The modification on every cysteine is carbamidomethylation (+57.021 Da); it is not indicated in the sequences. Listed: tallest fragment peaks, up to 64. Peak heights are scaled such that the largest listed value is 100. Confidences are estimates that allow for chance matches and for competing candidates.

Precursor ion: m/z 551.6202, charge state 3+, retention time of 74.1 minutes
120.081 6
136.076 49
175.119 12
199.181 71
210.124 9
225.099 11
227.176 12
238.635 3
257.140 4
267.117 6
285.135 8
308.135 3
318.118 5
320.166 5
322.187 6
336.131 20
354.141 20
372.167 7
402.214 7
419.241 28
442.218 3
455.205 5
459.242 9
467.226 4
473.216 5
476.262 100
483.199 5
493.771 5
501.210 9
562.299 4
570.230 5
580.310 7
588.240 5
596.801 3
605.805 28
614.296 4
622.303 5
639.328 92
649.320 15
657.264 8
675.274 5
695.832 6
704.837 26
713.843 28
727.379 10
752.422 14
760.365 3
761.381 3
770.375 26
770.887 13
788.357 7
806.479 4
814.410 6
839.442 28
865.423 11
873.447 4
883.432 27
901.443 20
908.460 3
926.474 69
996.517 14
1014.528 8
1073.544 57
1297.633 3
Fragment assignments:
175.119: y1 +R
322.187: y2 +F
419.241: y3 +P
210.124: y3++
476.262: y4 +G
238.635: y4++
639.328: y5 +Y
320.166: y5++
839.442: y7 +SL
926.474: y8 +S
1073.544: y9 +F
605.805: y10++ +H
1297.633: y11 +S
649.320: y11++
713.843: y12++ +E
227.176: b2 +LI
580.310: b5 +ESH
727.379: b6 +F
814.410: b7 +S
901.443: b8 +S
1014.528: b9 +L
402.214: y3-NH3
622.303: y5-NH3
908.460: y8-H2O
596.801: y10-H2O++
704.837: y12-H2O++
761.381: y13-H2O++
562.299: b5-H2O
883.432: b8-H2O
442.218: b8-H2O++
996.517: b9-H2O
199.181: a2
873.447: a8
225.099: int(SH)
257.140: int(HF-CO)
285.135: int(HF)
336.131: int(ESH-H2O)
354.141: int(ESH)
372.167: int(SHF)
467.226: int(IESH)
501.210: int(ESHF)
120.081: immonium F
136.076: immonium Y
Plausible peptides:
1. LIESHFSSLYGPFR	0.99
Mods: none; Molecular formula: C78H113N19O21; Calculated mass: 1651.8358 Da; Explained intensity: 85%; Bonds covered: 12 of 13; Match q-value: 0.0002; Precursor neutral mass: 1651.839 Da; Termini: one end was not made by the enzyme

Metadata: The sample analysed here came from Moorella thermoacetica ATCC 39073. Recorded for this sample: strain: ATCC 39073. Proteolysis: trypsin. Spectra were recorded on Orbitrap Fusion Lumos using HCD fragmentation.